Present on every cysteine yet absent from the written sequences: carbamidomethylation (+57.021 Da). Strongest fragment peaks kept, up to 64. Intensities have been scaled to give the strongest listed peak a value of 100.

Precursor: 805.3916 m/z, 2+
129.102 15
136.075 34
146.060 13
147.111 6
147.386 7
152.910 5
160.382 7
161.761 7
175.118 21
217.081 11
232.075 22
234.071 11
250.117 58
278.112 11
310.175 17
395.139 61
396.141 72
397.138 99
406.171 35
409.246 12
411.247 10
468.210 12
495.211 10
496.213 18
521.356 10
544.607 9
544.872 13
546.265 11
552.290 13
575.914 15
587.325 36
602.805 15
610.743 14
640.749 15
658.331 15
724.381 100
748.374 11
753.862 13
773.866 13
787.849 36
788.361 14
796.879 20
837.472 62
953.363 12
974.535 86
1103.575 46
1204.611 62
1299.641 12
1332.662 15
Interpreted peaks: {"136.075": "imm Y", "175.118": "y1", "250.117": "a2", "278.112": "b2", "406.171": "b3", "496.213": "internal-QTEH", "552.290": "y9^2+", "587.325": "y5", "602.805": "y10^2+", "658.331": "y11-NH3^2+", "724.381": "y6", "748.374": "y12^2+", "796.879": "prec-NH3^2+", "837.472": "y7", "974.535": "y8", "1103.575": "y9", "1204.611": "y10", "1332.662": "y11"}
Plausible peptides:
1. NYQTEHLHNNALR: almost certain
PTMs: none | Molecular formula: C68H104N24O22 | Calculated monoisotopic mass: 1608.7757 Da | Share of listed intensity explained: 53% | Bonds covered: 9 of 12 | Observed mass: 1608.769 Da | Residues the ladder does not order: N9-L12

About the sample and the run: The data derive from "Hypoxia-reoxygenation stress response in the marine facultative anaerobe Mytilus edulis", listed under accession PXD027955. Taxon: Mytilus edulis. The digestion used trypsin. The peptides were measured on Q Exactive.